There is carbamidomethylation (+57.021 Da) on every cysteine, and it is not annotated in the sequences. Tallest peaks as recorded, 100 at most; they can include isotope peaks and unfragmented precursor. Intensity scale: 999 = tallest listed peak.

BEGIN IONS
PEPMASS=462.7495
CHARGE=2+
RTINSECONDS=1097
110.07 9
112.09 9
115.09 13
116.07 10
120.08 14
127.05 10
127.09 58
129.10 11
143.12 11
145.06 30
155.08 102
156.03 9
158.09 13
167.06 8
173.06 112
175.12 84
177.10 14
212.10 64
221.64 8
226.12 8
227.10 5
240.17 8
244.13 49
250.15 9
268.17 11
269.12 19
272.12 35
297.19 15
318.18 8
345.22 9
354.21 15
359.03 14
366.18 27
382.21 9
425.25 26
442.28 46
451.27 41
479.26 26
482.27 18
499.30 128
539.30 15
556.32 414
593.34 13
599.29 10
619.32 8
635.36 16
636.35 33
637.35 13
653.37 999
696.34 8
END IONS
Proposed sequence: DGVPGGPGIR (0.99)
Chemical formula: C39H65N13O13 | Theoretical neutral mass: 923.4825 Da | Mass error: +2.1 ppm | Share of listed intensity explained: 89% | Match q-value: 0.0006 | Protein: Collagen type III alpha 1 chain (COL3A1, A0A9L0T3T3) | Position in protein: 524-533 | Residues the ladder does not order: D1-G2, G8-I9
Ion assignments: 112.09 (imm(R-NH3)) | 127.09 (internal PG-CO) | 145.06 (a2) | 155.08 (internal PG) | 158.09 (y1-NH3) | 173.06 (b2) | 175.12 (y1) | 212.10 (internal PGG) | 244.13 (a3) | 250.15 (y5++) | 268.17 (internal PGI) | 269.12 (internal GGPG) | 272.12 (b3) | 345.22 (y3) | 366.18 (internal PGGPG) | 425.25 (y4-NH3) | 442.28 (y4) | 479.26 (internal PGGPGI) | 482.27 (y5-NH3) | 499.30 (y5) | 539.30 (y6-NH3) | 556.32 (y6) | 636.35 (y7-NH3) | 637.35 (y7-NH3 M+1) | 653.37 (y7)

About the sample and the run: Taxon: Equus caballus. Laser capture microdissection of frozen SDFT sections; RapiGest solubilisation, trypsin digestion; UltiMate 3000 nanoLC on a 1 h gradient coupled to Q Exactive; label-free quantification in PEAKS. Sample conditions: material: superficial digital flexor tendon interfascicular matrix; time: 1-2 years. The digest was prepared with trypsin. Run on Q Exactive.